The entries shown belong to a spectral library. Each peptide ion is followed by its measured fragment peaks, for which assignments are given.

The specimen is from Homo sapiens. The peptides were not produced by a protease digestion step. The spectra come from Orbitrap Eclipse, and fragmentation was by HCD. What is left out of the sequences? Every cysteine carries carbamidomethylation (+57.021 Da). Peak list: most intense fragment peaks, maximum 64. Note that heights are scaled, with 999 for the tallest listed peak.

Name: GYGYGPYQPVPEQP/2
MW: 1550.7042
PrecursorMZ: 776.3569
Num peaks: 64
127.085 37 int. GP-CO
129.101 38
136.074 263 Y immonium
155.080 95 int. GP
169.131 71
181.096 40
181.572 87
193.095 182 a2
199.105 209
209.090 57
221.090 94 b2
226.117 366 y2-H2O
227.101 978 y2-NH3
233.127 122 int. PY-CO
240.096 60 int. EQ-H2O
244.128 344 y2
245.127 43
258.105 67 int. EQ
261.123 72 int. PY
278.112 107 b3
290.152 52
292.125 43 int. YQ
311.139 58
318.149 62
325.185 63 int. QPV
327.162 75
335.168 107
339.132 54
355.160 999 y3-H2O
365.176 41
389.183 215
390.181 43
396.153 71
413.182 82 a4
441.173 39 b4
446.204 181
452.207 48 y4-H2O
453.197 206 y4-NH3
470.221 604 y4
498.215 39
551.285 56
568.280 40
585.312 60
609.264 55
637.293 51
642.318 78
666.318 108
667.308 70
677.291 41
740.308 93
758.342 50
868.360 117 b8-H2O
869.364 129 b8-H2O M+1
886.367 133 b8
971.435 76
1037.504 45
1054.497 57 a10
1064.481 150 b10-H2O
1082.484 286 b10
1084.517 84
1308.566 47 b12
1309.604 48
1436.627 77 b13
1437.596 62
Probability correct: 99%

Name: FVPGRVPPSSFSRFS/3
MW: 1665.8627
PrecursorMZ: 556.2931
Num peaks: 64
120.079 266 F immonium
129.101 125
143.116 167
171.111 74
173.127 77
181.059 40
181.543 40
188.069 92
201.122 51
216.097 86
219.148 308 a2
226.118 48
227.104 47
229.153 69
242.184 56
247.142 79 b2
254.155 50
311.183 80 int. PGR
462.244 42
468.579 54
474.250 216 y13^3
490.265 89
492.755 41
493.271 41
496.254 55 y4
499.750 78
500.007 72
552.790 45
570.796 41
577.296 40
577.536 50
582.043 72
589.334 96
617.640 41
618.318 48
623.312 43
638.826 52
639.064 52
639.333 55
656.341 55
660.336 95
660.640 59
664.354 42
664.590 50
664.846 53
666.010 200
698.356 100
702.381 73
710.872 999 y13^2
730.363 55 y6
734.847 48
737.381 69
737.637 53
760.396 43 y14^2
775.728 55
817.396 44 y7
908.446 67
908.795 86
914.444 42 y8
929.476 56
939.112 41
979.495 56
1011.479 72 y9
1012.498 48
Probability correct: 99%

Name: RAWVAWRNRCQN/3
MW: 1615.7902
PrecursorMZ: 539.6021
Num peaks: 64
129.101 92
130.064 102
133.060 69 y1
141.101 70
157.108 83
159.091 450 W immonium
183.123 114
193.618 52
211.118 86 b2-NH3
228.146 52 b2
230.127 54 int. AW-CO
243.152 86
258.124 97 int. AW
386.231 104 a3
397.200 55 b3-NH3
414.226 234 b3
458.906 59
459.241 82
463.760 62 b7^2
485.298 170 a4
486.268 98
486.590 136
495.586 62
495.921 179
496.259 220 b4-NH3
501.593 519
504.260 106
509.935 313
513.296 282 b4
528.257 163
533.931 999 p-NH3^3
556.337 121 a5
567.304 74 b5-NH3
569.307 53
576.316 57
577.272 82
577.822 71
578.315 57
584.332 277 b5
590.321 109 b9-NH3^2
602.300 59 y9^2
656.336 127
670.330 118 b10-NH3^2
674.282 81
678.846 126 b10^2
686.834 71 y10-NH3^2
691.301 69 y5
695.337 65 y10^2
720.365 77
722.343 132 y11-NH3^2
730.857 111 y11^2
734.872 89
770.405 62 b6
770.871 55
771.378 82
779.375 88
779.890 75
813.347 70
830.376 68 y6-NH3
853.389 255
952.461 155
999.437 71
1070.464 68
1087.484 60 y8-NH3
Probability correct: 99%

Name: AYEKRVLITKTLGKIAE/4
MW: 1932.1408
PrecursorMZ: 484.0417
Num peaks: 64
120.080 196
129.101 962
136.074 999 Y immonium
148.059 390 y1
173.128 162
181.566 199
186.122 345
187.143 315
198.122 161
207.112 891 a2
214.128 166
215.137 197
219.097 183 y2
226.118 902
230.150 171
235.106 217 b2
254.159 149
299.209 217 int. LGK
311.183 295
355.160 318
360.201 125
368.156 144
386.171 183
412.288 151 int. LGKI
416.742 135
426.271 171
448.245 200
455.244 304
465.223 154
466.195 301
466.536 148
472.255 137
474.927 197
475.252 224
478.258 160
479.544 293 p-H2O^4
479.791 287 p-NH3^4
507.299 189
513.336 127
517.300 629 y5
518.310 276
524.004 155 y14^3
546.314 154
561.021 161
561.348 202
566.348 212
567.018 393 y15^3
567.353 531 y15^3 M+1
572.354 211 b15^3
584.333 239
586.314 135
596.366 161
601.866 404 b10^2
603.329 668
621.376 339 y16^3
630.385 350 y6
660.344 140
711.486 152
731.440 225 y7
803.427 160
822.515 139
860.484 144 b7
944.456 129
973.572 125 b8
Probability correct: 99%